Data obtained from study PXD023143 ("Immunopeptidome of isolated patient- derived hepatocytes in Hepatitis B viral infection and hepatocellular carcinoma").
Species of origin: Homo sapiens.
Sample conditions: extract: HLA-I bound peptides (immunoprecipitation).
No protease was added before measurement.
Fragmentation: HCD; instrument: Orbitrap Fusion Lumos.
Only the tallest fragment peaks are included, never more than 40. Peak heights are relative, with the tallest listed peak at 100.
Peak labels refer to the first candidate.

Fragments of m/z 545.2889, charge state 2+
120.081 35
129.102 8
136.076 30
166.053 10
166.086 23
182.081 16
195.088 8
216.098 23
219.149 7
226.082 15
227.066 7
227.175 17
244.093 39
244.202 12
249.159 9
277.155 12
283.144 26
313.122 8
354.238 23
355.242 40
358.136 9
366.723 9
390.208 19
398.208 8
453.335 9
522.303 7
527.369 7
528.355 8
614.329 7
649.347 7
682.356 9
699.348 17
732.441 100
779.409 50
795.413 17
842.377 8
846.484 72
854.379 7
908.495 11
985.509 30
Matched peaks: Imm-Y = 136.076, y1 = 182.081, a2 = 216.098, b2-H2O = 226.082, b2-NH3 = 227.066, b2 = 244.093, y2-H2O = 277.155, b3 = 358.136, y6²⁺ = 366.723, b7²⁺ = 398.208, y4 = 522.303, y6 = 732.441, b7 = 795.413, y7 = 846.484, b8 = 908.495
Peptide: NENPLRALY
How sure: 0.99
Modified residues: none
Molecular formula: C48H76N14O15
Theoretical neutral mass: 1088.5615 Da
Error: +1.6 ppm
Share of listed intensity explained: 48%
Bond coverage: 5 of 8
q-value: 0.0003
Measured neutral mass: 1088.563 Da